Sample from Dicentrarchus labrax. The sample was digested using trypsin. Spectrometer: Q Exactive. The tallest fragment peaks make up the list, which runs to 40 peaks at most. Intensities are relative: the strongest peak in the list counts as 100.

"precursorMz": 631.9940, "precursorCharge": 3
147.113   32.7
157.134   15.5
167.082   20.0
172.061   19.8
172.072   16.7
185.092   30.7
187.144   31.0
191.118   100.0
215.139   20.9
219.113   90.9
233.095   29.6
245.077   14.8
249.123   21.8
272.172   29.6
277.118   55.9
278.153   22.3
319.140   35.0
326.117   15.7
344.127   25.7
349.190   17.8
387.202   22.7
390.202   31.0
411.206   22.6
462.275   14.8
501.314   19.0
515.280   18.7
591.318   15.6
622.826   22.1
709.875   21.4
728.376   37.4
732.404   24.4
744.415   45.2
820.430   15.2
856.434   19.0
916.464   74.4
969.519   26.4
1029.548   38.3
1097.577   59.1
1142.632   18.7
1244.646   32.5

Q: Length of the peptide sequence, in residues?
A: Residues: 17.

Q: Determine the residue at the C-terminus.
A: K = lysine.

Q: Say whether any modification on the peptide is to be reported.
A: No, nothing to report.

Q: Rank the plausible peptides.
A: FALNGFFGALQHELAMK
Match probability: 0.99

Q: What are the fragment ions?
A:
191.118  a2
219.113  b2
1097.577  y10
728.376  y6
319.140  internal NGF
147.113  y1
1244.646  y11
969.519  y8
278.153  y2
622.826  y11(2+)
856.434  y7
349.190  y3
172.072  internal NG
591.318  y5
462.275  y4

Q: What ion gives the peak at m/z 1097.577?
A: The signal at m/z 1097.577 corresponds to y10, namely the last 10 residues (GALQHELAMK), charge 1+.

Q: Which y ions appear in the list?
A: y1, y2, y3, y4, y5, y6, y7, y8, y10 and y11.